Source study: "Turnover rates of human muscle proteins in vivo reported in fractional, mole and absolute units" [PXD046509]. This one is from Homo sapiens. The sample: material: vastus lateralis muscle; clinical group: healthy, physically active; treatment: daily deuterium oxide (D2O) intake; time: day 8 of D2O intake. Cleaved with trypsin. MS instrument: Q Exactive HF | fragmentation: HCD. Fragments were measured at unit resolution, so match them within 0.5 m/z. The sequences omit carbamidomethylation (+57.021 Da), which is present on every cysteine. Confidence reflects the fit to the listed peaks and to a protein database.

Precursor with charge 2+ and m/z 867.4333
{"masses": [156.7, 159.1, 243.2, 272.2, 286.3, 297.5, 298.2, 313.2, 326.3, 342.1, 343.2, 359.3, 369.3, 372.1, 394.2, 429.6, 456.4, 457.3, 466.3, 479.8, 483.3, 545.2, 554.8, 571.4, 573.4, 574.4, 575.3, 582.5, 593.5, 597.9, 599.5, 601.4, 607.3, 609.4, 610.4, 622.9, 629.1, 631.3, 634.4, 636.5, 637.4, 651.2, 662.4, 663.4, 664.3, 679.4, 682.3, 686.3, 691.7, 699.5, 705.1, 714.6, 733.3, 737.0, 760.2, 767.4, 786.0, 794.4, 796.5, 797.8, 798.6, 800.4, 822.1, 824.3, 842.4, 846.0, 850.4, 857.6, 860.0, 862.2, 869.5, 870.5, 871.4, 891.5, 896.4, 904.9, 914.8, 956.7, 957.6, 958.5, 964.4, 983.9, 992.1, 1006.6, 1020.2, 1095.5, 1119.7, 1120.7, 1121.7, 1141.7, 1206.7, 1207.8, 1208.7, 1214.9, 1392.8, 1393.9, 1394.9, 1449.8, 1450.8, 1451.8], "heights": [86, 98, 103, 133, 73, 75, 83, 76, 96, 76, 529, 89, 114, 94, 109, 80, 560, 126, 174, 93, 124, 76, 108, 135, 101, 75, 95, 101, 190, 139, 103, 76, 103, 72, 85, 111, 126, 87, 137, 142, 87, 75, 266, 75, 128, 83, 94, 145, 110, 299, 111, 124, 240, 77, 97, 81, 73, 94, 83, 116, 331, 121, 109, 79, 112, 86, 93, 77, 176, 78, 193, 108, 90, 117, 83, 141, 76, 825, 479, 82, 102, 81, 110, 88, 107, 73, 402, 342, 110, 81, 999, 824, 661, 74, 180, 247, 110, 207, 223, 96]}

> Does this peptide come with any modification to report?
No reportable modification.

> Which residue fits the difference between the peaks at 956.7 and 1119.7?
The distance between the peaks is 163.0, which fits the residue mass of tyrosine (Y), 163.1.

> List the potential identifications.
VGQGWSYSAVQDIPAR - 99%

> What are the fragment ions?
343.2 y3+, 456.4 y4+, 571.4 y5+, 699.5 y6+, 798.6 y7+, 869.5 y8+, 956.7 y9+, 1119.7 y10+, 1206.7 y11+, 1392.8 y12+, 1449.8 y13+, 326.3 y3-NH3+, 159.1 immonium W, 457.3 y4+ isotope, 870.5 y8+ isotope, 957.6 y9+ isotope, 1120.7 y10+ isotope, 1207.8 y11+ isotope, 1450.8 y13+ isotope

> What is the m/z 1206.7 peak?
The peak at m/z 1206.7 comes from y11+, that is, the last 11 residues (SYSAVQDIPAR), charge 1+.